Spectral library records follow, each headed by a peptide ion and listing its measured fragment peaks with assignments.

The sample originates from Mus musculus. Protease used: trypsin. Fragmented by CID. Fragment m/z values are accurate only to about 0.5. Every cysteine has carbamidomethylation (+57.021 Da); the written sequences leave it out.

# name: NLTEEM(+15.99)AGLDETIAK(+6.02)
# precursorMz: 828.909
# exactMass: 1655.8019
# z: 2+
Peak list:
311.21,99 <b3-18>
438.30,235 <y4>
440.27,97 <b4-18>
567.33,177 <y5>
587.30,140 <b5>
682.46,617 <y6>
683.39,99 <y6 iso1>
715.54,517 <y13^2>
716.32,110
717.41,135 <b6-17>
734.31,155 <b6>
787.41,117 <b7-18>
788.37,172 <b7-17>
789.44,76 <b7-17 iso1>
795.54,155 <y7>
796.77,152
805.34,276 <b7>
806.30,88 <b7 iso1>
820.17,255 <prec-18^2>
852.49,999 <y8>
853.46,366 <y8 iso1>
923.59,440 <y9>
924.48,167 <y9 iso1>
958.45,153 <b9-17>
975.41,204 <b9>
1070.58,415 <y10>
1071.53,111 <y10 iso1>
1090.48,129 <b10>
1199.59,470 <y11>
1200.61,197 <y11 iso1>
1219.62,117 <b11>
1328.71,277 <y12>
1329.66,170 <y12 iso1>
1415.65,117 <b13-18>
1429.73,334 <y13>
1430.69,179 <y13 iso1>
1433.69,179 <b13>
1434.69,90 <b13 iso1>
1504.66,150 <b14>
1505.64,91 <b14 iso1>
Confidence: 99%

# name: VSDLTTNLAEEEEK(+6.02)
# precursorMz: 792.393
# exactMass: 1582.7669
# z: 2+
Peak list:
302.19,150 <b3>
387.24,159 <a4>
393.18,153 <y3-18>
411.20,159 <y3>
415.27,133 <b4>
498.25,219 <b5-18>
516.27,162 <b5>
522.21,111 <y4-18>
540.19,441 <y4>
581.28,159
599.32,128 <b6-18>
651.29,106 <y5-18>
669.27,563 <y5>
670.25,166 <y5 iso1>
696.30,125
713.27,106 <b7-18>
714.24,104
731.30,129 <b7>
740.31,999 <y6>
741.41,235 <y6 iso1>
765.93,124
774.63,593
783.69,340 <prec-18^2>
826.37,104 <b8-18>
827.46,199 <b8-17>
844.40,264 <b8>
853.40,394 <y7>
854.48,117 <y7 iso1>
898.50,116 <b9-17>
915.51,182 <b9>
967.45,513 <y8>
968.49,197 <y8 iso1>
1026.61,107
1044.53,179 <b10>
1068.51,785 <y9>
1069.48,345 <y9 iso1>
1169.56,936 <y10>
1170.57,425 <y10 iso1>
1173.56,110 <b11>
1397.79,99 <y12>
Confidence: 99%